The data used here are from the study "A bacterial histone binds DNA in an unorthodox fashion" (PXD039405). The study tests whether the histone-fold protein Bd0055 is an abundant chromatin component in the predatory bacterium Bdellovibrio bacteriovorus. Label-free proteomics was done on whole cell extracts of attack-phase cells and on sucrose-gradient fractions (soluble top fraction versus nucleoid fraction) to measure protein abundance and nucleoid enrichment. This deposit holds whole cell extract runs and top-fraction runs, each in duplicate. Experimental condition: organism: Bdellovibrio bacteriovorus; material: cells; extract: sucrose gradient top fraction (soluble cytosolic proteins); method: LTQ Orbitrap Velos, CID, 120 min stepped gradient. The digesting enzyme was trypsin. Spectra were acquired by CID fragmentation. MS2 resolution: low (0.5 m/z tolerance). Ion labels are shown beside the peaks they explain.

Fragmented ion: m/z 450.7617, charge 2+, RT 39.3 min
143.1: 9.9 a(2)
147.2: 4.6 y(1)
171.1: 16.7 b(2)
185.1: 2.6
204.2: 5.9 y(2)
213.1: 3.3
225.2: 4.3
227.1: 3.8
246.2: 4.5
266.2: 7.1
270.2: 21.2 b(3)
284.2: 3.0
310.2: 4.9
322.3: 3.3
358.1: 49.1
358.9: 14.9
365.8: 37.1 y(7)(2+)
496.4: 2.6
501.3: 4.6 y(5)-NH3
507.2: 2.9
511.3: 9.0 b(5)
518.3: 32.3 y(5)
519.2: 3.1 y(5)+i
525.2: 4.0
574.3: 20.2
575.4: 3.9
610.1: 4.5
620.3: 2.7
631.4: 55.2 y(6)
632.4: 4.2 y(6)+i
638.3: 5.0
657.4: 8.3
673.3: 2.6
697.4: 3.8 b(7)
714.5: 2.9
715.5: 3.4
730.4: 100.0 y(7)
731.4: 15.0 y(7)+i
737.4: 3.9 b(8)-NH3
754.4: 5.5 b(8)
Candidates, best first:
- AVVLQGEGK | 99%
PTMs: none
Elemental formula: C39H69N11O13
Calculated monoisotopic mass: 899.5076 Da
Precursor mass error: +1.3 ppm
Share of listed intensity explained: 67%
Backbone bonds with an ion: 6 of 8
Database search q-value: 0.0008
Neutral mass: 899.509 Da
Stretches of unproven order: A1-V2, G6-E7